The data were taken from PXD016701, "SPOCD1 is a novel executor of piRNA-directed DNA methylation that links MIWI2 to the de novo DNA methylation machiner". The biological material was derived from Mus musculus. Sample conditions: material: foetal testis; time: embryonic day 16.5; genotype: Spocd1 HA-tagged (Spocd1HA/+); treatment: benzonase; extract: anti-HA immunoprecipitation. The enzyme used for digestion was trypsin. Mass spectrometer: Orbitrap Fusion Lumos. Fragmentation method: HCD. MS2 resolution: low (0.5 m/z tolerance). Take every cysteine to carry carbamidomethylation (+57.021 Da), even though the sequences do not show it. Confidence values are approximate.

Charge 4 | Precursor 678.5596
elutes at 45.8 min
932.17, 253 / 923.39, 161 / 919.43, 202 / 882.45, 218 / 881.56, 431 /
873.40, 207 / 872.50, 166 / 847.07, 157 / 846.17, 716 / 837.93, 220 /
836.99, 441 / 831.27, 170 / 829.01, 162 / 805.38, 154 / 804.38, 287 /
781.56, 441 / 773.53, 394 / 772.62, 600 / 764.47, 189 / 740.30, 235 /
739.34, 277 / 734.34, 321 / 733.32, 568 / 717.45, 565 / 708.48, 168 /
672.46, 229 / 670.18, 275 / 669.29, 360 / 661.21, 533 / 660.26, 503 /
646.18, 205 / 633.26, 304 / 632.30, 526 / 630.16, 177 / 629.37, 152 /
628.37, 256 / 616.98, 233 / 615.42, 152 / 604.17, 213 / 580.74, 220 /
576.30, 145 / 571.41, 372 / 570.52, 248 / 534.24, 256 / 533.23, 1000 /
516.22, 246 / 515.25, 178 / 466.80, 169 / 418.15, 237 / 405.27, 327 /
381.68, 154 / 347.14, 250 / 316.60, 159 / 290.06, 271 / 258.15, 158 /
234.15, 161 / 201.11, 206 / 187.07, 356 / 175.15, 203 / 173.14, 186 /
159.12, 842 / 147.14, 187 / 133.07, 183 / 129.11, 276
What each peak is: 175.15: y1; 405.27: y3; 533.23: y4; 632.30: y5; 316.60: y5++; 733.32: y6; 804.38: y7; 919.43: y8; 616.98: y11++; 660.26: y12++; 717.45: y13++; 781.56: y14++; 846.17: y15++; 881.56: y16++; 932.17: y17++; 187.07: b2; 347.14: b3; 604.17: b5; 661.21: b6; 516.22: y4-NH3; 831.27: b8-H2O; 159.12: a2; 534.24: y4 iso1; 734.34: y6 iso1; 805.38: y7 iso1
Possible sequences:
* SVCEQGTSTAEQNSGKQDATVQTER (prob. 99%)
Molecular formula: C105H175N35O47S
Error: -0.3 ppm
Share of listed intensity explained: 52%
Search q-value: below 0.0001
Order not fixed by the main ion series: S1-V2, E4-Q5, T7-S8, G15-Q17, T23-E24